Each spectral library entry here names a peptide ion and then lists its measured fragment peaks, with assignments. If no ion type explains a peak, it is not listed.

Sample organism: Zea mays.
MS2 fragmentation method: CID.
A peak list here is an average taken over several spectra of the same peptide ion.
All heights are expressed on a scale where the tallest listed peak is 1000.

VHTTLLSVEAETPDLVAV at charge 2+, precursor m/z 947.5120
326.164  328 internal PDL
425.233  322 internal PDLV
427.212  121 internal TPDL
496.269  232 internal PDLVA
526.280  220 b10²⁺
552.307  207 b5
590.803  181 b11²⁺
613.347  761 y6
632.324  134 b12-H2O²⁺
641.328  320 b12²⁺
665.389  458 b6
714.393  353 y7
734.410  107 b7-H2O
738.359  178 b14-H2O²⁺
747.366  683 b14²⁺
752.419  240 b7
794.903  292 b15-H2O²⁺
803.908  1000 b15²⁺
833.474  319 b8-H2O
844.437  351 b16-H2O²⁺
851.485  209 b8
853.443  693 b16²⁺
879.953  151 b17-H2O²⁺
888.959  356 b17²⁺
938.497  155 precursor-H2O²⁺
980.528  343 b9
1051.564  205 b10
1180.607  354 b11
1281.652  442 b12
Confidence: 0.99

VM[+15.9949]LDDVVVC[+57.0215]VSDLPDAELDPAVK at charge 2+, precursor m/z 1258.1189
414.261  582 y4
529.283  446 y5
642.374  137 y6
661.309  176 a6
689.305  926 b6
788.377  893 b7
842.449  141 y8
869.424  140 b8-H2O
887.440  393 b8
954.507  318 y18-H2O²⁺
1047.490  219 b9
1048.487  258 b9 M+1
1054.524  758 y10
1055.529  1000 y10 M+1
1069.533  138 y20-H2O²⁺
1135.068  211 y21²⁺
1146.546  313 b10
1147.531  228 b10 M+1
1167.626  443 y11
1233.574  135 b11
1348.599  241 b12
1369.663  137 y13
1628.772  192 y15
Confidence: 0.99

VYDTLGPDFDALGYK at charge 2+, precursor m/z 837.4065
235.140  139 a2
263.132  96 b2
330.162  46 internal DTL
367.191  92 y3
378.159  169 b3
380.140  126 internal YDT
451.211  77 a4
461.193  256 b4-H2O
479.206  359 b4
493.221  127 internal YDTL
551.309  263 y5
564.295  209 a5
574.279  187 b5-H2O
592.287  244 b5
621.313  91 a6
631.301  107 b6-H2O
649.313  265 b6
666.338  81 y6
813.404  93 y7
828.895  121 precursor-NH3²⁺
1025.481  545 y9
1082.500  1000 y10
1195.587  163 y11
1296.635  60 y12
1297.636  83 y12 M+1
1411.663  81 y13
Confidence: 0.99